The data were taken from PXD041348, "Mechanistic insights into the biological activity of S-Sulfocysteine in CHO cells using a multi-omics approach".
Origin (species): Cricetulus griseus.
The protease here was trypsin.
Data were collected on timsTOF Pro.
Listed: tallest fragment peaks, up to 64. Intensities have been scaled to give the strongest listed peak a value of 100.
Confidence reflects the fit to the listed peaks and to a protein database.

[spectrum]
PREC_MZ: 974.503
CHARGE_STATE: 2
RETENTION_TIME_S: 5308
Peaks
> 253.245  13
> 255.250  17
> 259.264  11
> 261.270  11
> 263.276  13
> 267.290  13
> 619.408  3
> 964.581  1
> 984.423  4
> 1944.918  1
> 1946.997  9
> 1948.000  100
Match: (tmtpro)-SSTC(cam)EDPFTPAK(tmtpro) (tentative)
Measured neutral mass: 1946.991 Da
Peak assignments: 619.408 y3 +PAK(tmtpro); 964.581 y6 +PFT; 984.423 b6; 1948.000 p